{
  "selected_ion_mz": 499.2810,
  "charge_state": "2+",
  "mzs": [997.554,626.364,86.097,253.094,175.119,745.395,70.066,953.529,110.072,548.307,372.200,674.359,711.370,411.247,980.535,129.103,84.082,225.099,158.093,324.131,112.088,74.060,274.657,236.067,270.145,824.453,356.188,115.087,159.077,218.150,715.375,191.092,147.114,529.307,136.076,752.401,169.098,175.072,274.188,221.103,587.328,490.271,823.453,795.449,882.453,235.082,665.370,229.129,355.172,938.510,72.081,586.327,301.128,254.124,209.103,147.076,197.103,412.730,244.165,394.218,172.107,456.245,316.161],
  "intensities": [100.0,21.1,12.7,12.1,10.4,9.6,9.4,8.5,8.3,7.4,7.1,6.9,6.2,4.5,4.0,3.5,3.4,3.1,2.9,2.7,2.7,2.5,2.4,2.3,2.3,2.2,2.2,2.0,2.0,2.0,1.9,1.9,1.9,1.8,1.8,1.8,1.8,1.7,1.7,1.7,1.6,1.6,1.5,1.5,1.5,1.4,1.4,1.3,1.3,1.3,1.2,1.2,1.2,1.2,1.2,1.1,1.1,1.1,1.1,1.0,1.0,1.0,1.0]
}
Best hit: TGGRPPVSAR
Posterior probability: 99%
Close rivals: none close
Molecular formula: C41H72N16O13 | Explained intensity: 57% | Bond coverage: 6 of 9
Fragment matches:
175.119	y1
529.307	y5
626.364	y6
159.077	b2
372.200	b4
665.370	b7
752.401	b8
823.453	b9
158.093	y1-NH3
229.129	y2-NH3
316.161	y3-NH3
411.247	y8-H2O++
355.172	b4-NH3
74.060	a1
795.449	a9
490.271	prec-H2O++
997.554	prec
70.066	imm P
72.081	imm V
112.088	imm R-NH3

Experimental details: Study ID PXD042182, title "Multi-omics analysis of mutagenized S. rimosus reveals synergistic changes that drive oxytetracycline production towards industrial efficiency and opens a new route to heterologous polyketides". The material is from Streptomyces rimosus subsp. rimosus. Experimental condition: material: cells. Peptides were generated by digestion with trypsin. For these measurements the instrument was Q Exactive HF. These are deconvoluted peaks, so an ion of higher charge, the precursor included, can appear at its 1+ m/z.